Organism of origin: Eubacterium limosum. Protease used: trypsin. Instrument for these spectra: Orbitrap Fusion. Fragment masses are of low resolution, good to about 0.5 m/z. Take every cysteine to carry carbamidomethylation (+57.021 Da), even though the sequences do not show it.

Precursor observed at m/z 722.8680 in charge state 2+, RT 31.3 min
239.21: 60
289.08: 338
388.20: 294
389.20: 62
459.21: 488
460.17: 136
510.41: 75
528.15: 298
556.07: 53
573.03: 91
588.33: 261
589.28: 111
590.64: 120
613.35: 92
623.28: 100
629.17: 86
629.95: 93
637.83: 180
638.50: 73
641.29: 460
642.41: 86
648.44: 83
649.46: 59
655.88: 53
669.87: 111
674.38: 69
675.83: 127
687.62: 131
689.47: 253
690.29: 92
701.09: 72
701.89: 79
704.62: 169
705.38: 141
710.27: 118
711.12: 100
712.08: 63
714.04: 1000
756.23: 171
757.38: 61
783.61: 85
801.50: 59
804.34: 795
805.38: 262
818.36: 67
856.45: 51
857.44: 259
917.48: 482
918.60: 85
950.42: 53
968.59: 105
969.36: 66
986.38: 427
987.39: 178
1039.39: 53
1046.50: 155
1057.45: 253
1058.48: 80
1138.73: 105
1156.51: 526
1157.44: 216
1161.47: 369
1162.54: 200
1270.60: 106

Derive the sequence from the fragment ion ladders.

Precursor (2+) at m/z 722.8680: neutral mass 1443.721 Da.

y ions in order from the C-terminus, measured from water plus a proton (19.018):
y2 289.08: +270.06 = possibly N + R (order not shown)
y3 388.20: +99.12 = V
y4 459.21: +71.01 = A
y5 588.33: +129.12 = E
y7 804.34: +216.01 = possibly D + T, or E + S (order not shown)
y8 917.48: +113.14 = L/I
y9 1046.50: +129.02 = E
y10 1161.47: +114.97 = D
Last y ion to whole peptide (MH+): 283.26 = possibly P + W (order not shown)

b ladder (N-terminus first), start = proton (1.007):
b? 528.15: +527.14 = a stretch of undetermined residues
b? 641.29: +113.14 = L/I
b? 756.23: +114.94 = D
b? 857.44: +101.21 = T
b? 986.38: +128.94 = E
b? 1057.45: +71.07 = A
b? 1156.51: +99.06 = V
b? 1270.60: +114.09 = N
From: last b ion; to: whole peptide (MH+ - H2O); difference: 156.12 = R

Together the steps give <283.26>DELDTEAVNR, with each open stretch written as its mass. L is written for L/I.

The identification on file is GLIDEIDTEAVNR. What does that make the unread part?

283.26 = GLI (calculated 283.190)
The whole peptide comes to 1443.721 Da, against 1443.721 measured.

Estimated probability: 0.99
Peaks accounted for:
714.04	prec-H2O^2
804.34	y7
1156.51	b11
459.21	y4
917.48	y8
641.29	b6
986.38	b9
1161.47	y10
289.08	y2
528.15	b5
388.20	y3
805.38	y7 iso1
588.33	y5
857.44	b8
1057.45	b10
1157.44	b11 iso1
1162.54	y10 iso1
637.83	y11^2
987.39	b9 iso1
756.23	b7
1046.50	y9
460.17	y4 iso1
589.28	y5 iso1
1270.60	b12
623.28	b6-H2O
613.35	a6
642.41	b6 iso1
918.60	y8 iso1
1058.48	b10 iso1
389.20	y3 iso1
757.38	b7 iso1
1039.39	b10-H2O